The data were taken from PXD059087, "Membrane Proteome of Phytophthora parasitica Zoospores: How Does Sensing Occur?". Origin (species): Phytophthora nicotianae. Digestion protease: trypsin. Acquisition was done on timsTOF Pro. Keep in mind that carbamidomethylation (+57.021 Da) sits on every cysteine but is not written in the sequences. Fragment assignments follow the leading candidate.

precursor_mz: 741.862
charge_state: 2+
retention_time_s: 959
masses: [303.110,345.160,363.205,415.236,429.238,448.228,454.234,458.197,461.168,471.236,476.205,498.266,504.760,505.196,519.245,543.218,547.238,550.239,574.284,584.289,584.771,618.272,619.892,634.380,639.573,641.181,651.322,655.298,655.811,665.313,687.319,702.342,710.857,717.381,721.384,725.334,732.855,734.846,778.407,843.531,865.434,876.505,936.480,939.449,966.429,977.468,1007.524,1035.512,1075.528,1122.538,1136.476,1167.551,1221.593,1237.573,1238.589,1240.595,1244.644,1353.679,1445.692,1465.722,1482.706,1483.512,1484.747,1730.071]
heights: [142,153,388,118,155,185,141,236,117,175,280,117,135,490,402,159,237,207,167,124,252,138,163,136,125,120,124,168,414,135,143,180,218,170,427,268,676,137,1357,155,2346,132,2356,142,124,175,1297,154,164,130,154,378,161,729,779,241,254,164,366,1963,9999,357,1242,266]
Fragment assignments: {"parent": 1482.706, "y10": 936.480, "y9": 865.434, "y8": 778.407, "y11": 1007.524, "y13": 1238.589, "parent-H2O++": 732.855, "y7": 721.384, "a5": 519.245, "y3": 363.205, "y12": 1167.551, "b4": 476.205, "b5": 547.238, "b4-H2O": 458.197, "b6": 618.272, "y12++": 584.289}
Best hit: LMACAASGSSALSTR, secure
Elemental formula: C58H103N19O22S2; Backbone bonds with an ion: 8 of 14; Precursor neutral mass: 1481.709 Da; Order taken from the database: L1-M2, S9-L12, S13-R15